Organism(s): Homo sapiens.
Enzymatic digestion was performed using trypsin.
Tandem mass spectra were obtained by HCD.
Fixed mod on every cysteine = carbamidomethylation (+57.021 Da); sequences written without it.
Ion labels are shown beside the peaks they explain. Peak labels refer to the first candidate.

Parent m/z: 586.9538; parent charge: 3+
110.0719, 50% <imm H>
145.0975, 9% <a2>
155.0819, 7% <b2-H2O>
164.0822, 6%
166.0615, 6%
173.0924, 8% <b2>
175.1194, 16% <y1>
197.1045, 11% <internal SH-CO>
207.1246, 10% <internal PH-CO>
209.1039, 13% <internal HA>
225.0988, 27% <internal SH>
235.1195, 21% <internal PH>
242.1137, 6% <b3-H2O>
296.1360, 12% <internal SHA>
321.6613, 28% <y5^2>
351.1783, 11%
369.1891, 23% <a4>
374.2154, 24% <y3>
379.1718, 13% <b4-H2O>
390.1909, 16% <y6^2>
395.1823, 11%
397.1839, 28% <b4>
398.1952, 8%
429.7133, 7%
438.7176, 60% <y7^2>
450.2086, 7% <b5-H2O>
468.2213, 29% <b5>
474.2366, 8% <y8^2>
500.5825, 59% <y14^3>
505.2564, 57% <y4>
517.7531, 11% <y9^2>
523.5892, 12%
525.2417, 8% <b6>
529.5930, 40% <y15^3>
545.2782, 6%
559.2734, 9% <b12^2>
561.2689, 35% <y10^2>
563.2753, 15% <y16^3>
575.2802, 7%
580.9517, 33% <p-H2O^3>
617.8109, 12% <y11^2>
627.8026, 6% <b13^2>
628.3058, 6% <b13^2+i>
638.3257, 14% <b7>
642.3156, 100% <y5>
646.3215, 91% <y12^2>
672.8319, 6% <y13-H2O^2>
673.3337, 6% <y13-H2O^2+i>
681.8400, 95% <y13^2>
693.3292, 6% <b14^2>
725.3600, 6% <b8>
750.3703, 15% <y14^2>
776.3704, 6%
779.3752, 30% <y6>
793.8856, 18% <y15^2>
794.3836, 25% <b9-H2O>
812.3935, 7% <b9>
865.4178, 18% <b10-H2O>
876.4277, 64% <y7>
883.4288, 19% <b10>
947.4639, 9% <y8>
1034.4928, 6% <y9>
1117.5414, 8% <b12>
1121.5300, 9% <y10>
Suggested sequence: ATSHAGLSSAPHHMAQR
Confidence: very strong
Modified residues: none
Elemental formula: C72H115N27O23S
Calculated mass: 1757.8380 Da
Precursor mass error: +0.9 ppm
Share of listed intensity explained: 94%
Measured neutral mass: 1757.840 Da
Residues whose order the peaks leave open: A15-Q16